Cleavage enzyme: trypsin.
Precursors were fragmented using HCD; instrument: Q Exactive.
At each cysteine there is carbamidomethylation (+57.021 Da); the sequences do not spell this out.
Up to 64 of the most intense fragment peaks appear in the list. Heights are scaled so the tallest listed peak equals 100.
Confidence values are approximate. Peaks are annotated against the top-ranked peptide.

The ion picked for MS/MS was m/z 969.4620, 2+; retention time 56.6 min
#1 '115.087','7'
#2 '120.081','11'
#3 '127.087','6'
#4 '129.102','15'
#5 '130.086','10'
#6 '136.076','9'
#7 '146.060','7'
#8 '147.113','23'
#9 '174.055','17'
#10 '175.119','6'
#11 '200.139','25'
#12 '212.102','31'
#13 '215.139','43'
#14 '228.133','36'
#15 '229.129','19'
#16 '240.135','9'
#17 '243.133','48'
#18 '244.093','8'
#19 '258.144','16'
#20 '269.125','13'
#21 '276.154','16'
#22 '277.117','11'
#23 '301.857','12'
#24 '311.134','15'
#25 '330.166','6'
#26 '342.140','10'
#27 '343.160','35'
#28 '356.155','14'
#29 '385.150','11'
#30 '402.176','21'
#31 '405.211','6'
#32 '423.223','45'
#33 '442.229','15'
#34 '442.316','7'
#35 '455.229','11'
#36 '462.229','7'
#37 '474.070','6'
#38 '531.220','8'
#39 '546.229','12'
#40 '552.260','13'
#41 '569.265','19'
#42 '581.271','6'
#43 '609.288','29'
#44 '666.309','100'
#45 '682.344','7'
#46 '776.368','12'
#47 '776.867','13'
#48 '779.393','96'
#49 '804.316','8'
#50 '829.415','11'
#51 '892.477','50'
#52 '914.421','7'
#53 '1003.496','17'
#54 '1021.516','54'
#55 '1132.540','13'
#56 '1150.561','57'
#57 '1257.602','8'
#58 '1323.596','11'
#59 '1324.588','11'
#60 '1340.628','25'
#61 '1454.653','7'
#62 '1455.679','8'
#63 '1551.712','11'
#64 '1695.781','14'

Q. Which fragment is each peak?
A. y1 147.113, y2 276.154, y3 423.223, y4 552.260, y5 609.288, y6 666.309, y7 779.393, y8 892.477, y9 1021.516, y10 1150.561, y11 1340.628, y13 1551.712, y13++ 776.368, y15 1695.781, b2 243.133, b3 330.166, y1-H2O 129.102, y1-NH3 130.086, y2-H2O 258.144, y3-H2O 405.211, y9-H2O 1003.496, y10-H2O 1132.540, y11-NH3 1323.596, a2 215.139, internal-PN 212.102, internal-LGG 228.133, internal-GGE 244.093, internal-GPN 269.125, internal-EF 277.117, internal-SGPN 356.155, internal-PNW(kyn) 402.176, internal-PNW(kyn)E 531.220, Imm-F 120.081, y13++ isotope 776.867

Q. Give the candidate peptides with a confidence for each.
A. IESGPNW(kyn)EEILGGEFEK (0.90)